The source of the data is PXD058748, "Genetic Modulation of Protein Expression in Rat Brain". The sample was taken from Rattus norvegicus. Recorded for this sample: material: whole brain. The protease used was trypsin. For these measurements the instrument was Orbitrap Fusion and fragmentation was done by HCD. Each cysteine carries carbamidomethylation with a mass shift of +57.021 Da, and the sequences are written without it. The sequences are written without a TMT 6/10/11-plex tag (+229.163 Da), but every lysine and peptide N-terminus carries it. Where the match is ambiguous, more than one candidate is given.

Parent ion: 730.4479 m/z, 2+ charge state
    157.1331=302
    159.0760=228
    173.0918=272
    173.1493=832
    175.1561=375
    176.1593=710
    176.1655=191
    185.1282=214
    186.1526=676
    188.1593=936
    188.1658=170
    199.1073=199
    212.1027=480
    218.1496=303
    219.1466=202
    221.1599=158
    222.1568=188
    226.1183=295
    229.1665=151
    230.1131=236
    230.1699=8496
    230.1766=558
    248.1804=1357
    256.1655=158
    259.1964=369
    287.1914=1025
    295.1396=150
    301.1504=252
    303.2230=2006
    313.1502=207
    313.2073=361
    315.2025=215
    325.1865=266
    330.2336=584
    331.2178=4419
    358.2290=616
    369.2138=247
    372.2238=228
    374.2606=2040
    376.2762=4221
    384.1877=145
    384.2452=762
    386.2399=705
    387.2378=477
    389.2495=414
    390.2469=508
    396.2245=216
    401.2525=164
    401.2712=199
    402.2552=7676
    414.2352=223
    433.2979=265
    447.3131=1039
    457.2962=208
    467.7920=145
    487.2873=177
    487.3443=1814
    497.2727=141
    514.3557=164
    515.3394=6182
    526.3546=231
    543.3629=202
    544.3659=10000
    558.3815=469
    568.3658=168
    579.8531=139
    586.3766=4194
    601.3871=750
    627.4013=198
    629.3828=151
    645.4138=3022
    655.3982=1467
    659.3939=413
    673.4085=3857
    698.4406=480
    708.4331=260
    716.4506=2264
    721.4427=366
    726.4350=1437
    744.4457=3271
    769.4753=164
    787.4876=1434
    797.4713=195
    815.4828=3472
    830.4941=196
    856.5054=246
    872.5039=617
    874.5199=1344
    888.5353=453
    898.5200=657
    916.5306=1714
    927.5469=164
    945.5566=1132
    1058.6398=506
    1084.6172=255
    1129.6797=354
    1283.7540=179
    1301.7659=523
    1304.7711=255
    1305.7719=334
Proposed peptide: TALASAATPAK
Estimated confidence: confident, 99%
Not ruled out: none close
Mods: only the fixed ones
Calculated monoisotopic mass: 1458.8812 Da
Share of listed intensity explained: 81%
Bond coverage: 10 of 10
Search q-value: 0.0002
Order taken from the database: none
Fragment assignments: 376.2762 y1; 447.3131 y2; 544.3659 y3; 645.4138 y4; 716.4506 y5; 787.4876 y6; 874.5199 y7; 945.5566 y8; 1058.6398 y9; 1129.6797 y10; 331.2178 b1; 402.2552 b2; 515.3394 b3; 586.3766 b4; 673.4085 b5; 744.4457 b6; 815.4828 b7; 916.5306 b8; 1084.6172 b10; 526.3546 y3-18; 627.4013 y4-18; 698.4406 y5-18; 769.4753 y6-18; 856.5054 y7-18; 927.5469 y8-18; 384.2452 b2-18; 568.3658 b4-18; 655.3982 b5-18; 726.4350 b6-18; 797.4713 b7-18; 898.5200 b8-18; 303.2230 a1; 374.2606 a2; 487.3443 a3; 558.3815 a4; 888.5353 a8; 721.4427 parent-18^2; 157.1331 internal AL-28; 159.0760 internal AS; 173.0918 internal AT; 185.1282 internal AL; 199.1073 internal TP; 212.1027 internal ASA-18; 230.1131 internal ASA; 256.1655 internal ALA; 301.1504 internal ASAA; 230.1699 cleaved tag